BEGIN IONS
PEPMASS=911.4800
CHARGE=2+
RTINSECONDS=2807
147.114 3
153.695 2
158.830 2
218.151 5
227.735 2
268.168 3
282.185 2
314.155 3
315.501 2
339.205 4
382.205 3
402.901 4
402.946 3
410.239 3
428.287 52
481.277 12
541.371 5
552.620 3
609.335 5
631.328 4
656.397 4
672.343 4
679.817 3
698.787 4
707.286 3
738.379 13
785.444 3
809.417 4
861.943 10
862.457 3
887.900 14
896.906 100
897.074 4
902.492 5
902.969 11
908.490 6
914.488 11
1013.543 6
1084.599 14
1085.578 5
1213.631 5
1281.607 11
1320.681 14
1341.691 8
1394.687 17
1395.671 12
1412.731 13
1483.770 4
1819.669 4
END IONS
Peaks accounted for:
y1+ +K: 147.11
y2+ +A: 218.15
y4+ +PI: 428.29
y5+ +I: 541.37
y6+ +D: 656.40
y7+ +E: 785.44
y8+ +E: 914.49
y9+ +V: 1013.54
y10+ +A: 1084.60
y11+ +E: 1213.63
y12+ +Q: 1341.69
y13+ +A: 1412.73
y14+ +A: 1483.77
y17++ +PAA: 861.94
b3+ +VPA: 268.17
b4+ +A: 339.21
b5+ +A: 410.24
b6+ +A: 481.28
b7+ +Q: 609.34
b8+ +E: 738.38
b9+ +A: 809.42
b10+ +V: 908.49
b13+ +EED: 1281.61
b14+ +I: 1394.69
precursor-H2O++: 902.49
precursor-NH3++: 902.97
Candidate peptides: {"VPAAAAQEAVEEDIPIAK": "very likely"}
Molecular formula: C80H132N20O28; Error: -3.6 ppm; Bond coverage: 15 of 17; Protein: Large ribosomal subunit protein bL12m (MRPL12, P52815); Position in protein: 108-125; Protein's organism: Homo sapiens; Precursor neutral mass: 1820.945 Da

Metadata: The sample comes from Homo sapiens. Frag. method: HCD.